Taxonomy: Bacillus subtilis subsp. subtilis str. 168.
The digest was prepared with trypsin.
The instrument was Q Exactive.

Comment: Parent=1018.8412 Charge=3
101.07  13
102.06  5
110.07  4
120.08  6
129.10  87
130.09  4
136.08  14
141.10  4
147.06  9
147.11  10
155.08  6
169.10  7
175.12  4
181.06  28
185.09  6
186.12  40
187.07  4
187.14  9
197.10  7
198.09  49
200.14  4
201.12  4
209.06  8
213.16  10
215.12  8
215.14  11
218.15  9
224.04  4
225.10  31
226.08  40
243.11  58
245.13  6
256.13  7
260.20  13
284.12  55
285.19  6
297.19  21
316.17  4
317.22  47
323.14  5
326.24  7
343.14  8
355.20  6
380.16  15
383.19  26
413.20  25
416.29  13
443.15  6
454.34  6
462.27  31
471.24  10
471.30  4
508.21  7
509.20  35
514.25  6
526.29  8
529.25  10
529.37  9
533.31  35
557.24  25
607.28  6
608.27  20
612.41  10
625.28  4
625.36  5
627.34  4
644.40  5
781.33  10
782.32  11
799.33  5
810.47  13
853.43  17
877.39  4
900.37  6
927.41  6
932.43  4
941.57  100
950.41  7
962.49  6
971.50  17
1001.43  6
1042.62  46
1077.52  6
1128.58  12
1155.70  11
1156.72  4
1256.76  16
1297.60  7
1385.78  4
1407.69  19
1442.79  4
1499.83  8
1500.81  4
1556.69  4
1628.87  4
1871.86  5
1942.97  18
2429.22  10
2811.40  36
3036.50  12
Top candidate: QNPGEVC[+71.0371]PAKW[+15.9949]EEGGETLTPSLDLVGKI, probability 40%
Assigned peaks: 101.07: a(1) | 102.06: Imm-E | 141.10: internal-PA-CO | 155.08: internal-PG | 169.10: internal-PA | 185.09: internal-PS | 186.12: internal-GK | 187.07: internal-GE | 187.14: internal-TL-CO | 200.14: internal-AK | 201.12: internal-SL | 213.16: internal-LV | 215.12: a(2) | 215.14: internal-TL | 225.10: b(2)-H2O | 226.08: b(2)-NH3 | 243.11: b(2) | 260.20: y(2) | 284.12: internal-PGE | 285.19: internal-VGK | 297.19: internal-PAK | 317.22: y(3) | 323.14: b(3)-NH3 | 343.14: internal-C[+71.0371]PA | 380.16: b(4)-NH3 | 383.19: internal-PGEV | 413.20: internal-PSLD | 416.29: y(4) | 462.27: y(9)-H2O++ | 471.24: internal-C[+71.0371]PAK | 508.21: b(5)-H2O | 509.20: b(5)-NH3 | 526.29: internal-PSLDL | 529.37: y(5) | 557.24: internal-PGEVC[+71.0371] | 607.28: b(6)-H2O | 608.27: b(6)-NH3 | 625.28: b(6) | 644.40: y(6) | 781.33: b(7)-H2O | 782.32: b(7)-NH3 | 799.33: b(7) | 941.57: y(9) | 950.41: b(17)++ | 971.50: y(18)-H2O++ | 1042.62: y(10) | 1077.52: b(10)-H2O | 1128.58: y(21)++ | 1155.70: y(11) | 1256.76: y(12) | 1297.60: b(11) | 1385.78: y(13) | 1442.79: y(14) | 1499.83: y(15) | 1628.87: y(16) | 1942.97: y(18)-NH3